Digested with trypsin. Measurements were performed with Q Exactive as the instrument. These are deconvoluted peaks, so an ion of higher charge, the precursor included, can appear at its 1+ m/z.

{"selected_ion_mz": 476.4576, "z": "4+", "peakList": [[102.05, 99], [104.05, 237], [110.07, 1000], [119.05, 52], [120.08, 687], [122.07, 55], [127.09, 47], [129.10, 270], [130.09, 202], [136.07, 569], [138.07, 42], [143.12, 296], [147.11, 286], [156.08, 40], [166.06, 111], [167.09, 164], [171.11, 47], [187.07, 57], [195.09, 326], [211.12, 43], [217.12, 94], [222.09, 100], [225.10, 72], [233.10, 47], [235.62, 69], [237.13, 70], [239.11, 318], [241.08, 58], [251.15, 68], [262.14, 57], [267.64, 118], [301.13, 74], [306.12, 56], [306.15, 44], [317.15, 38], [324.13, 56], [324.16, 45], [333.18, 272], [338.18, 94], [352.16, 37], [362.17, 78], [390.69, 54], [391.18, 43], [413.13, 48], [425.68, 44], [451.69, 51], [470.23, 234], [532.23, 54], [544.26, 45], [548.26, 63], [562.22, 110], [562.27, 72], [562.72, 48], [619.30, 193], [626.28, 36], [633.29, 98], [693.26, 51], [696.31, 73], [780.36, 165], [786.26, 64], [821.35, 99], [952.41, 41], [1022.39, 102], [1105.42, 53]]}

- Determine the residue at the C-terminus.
  It is lysine (K).

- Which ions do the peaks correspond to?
  immonium E = 102.05, immonium M = 104.05, immonium H = 110.07, immonium F = 120.08, y1-H2O = 129.10, y1-NH3 = 130.09, immonium Y = 136.07, y1 = 147.11, y3++ = 167.09, int(EG) = 187.07, int(HG) = 195.09, a2 = 211.12, int(SH) = 225.10, y4++ = 235.62, int(HV) = 237.13, b2 = 239.11, int(YH) = 301.13, int(HGE-H2O) = 306.12, int(HVS-H2O) = 306.15, y5++ = 317.15, int(HGE) = 324.13, int(HVS) = 324.16, y3 = 333.18, b3 = 338.18, y6++ = 390.69, y4 = 470.23, y9-H2O++ = 532.23, b5-H2O = 544.26, b5 = 562.27, y5 = 633.29, y6 = 780.36, y8 = 952.41

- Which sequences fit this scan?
  THVSHMEEGDFYHGEK, 0.99